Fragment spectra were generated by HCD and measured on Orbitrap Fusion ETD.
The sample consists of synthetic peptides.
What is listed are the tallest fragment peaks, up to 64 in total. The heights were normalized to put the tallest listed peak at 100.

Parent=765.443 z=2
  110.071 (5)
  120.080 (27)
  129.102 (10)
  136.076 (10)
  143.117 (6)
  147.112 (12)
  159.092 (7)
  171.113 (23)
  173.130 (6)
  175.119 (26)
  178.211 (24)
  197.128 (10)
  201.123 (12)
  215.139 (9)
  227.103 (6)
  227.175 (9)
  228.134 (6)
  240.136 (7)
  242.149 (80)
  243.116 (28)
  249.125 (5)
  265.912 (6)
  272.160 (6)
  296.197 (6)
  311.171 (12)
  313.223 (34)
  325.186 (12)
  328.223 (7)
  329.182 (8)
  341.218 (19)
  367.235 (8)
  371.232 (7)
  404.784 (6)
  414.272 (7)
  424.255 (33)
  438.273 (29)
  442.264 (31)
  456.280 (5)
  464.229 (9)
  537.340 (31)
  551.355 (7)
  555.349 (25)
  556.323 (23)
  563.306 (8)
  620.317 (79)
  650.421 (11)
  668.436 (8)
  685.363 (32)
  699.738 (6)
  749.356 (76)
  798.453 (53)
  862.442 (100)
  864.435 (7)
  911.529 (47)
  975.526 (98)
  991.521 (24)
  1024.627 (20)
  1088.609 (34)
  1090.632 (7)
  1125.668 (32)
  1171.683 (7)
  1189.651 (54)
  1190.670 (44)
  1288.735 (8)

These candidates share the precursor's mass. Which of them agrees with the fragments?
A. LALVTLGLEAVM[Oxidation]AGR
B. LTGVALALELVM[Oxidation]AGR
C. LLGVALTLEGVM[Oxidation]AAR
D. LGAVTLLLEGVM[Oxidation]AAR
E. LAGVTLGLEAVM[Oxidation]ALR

D, peptide LGAVTLLLEGVM[Oxidation]AAR.

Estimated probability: 99%
Peak annotations:
| m/z | ion |
|---|---|
| 862.442 | y8 |
| 975.526 | y9 |
| 242.149 | b3 |
| 620.317 | y6 |
| 749.356 | y7 |
| 1189.651 | y11 |
| 798.453 | y8-CH4SO |
| 911.529 | y9-CH4SO |
| 1190.670 | y11 isotope |
| 1088.609 | y10 |
| 313.223 | a4 |
| 424.255 | b5-H2O |
| 685.363 | y7-CH4SO |
| 1125.668 | y11-CH4SO |
| 537.340 | b6-H2O |
| 442.264 | b5 |
| 175.119 | y1 |
| 555.349 | b6 |
| 171.113 | b2 |
| 556.323 | y6-CH4SO |
| 341.218 | b4 |
| 201.123 | internal VT |
| 650.421 | b7-H2O |
| 197.128 | internal TL-H2O |
| 227.175 | internal LL |
| 215.139 | internal TL |
| 464.229 | y4 |
| 329.182 | internal GAVT |
| 1288.735 | y12 |
| 668.436 | b7 |
| 414.272 | a5 |
| 328.223 | internal TLL |
| 228.134 | internal GAV |
| 143.117 | a2 |
| 173.130 | internal VT-CO |
| 272.160 | internal AVT |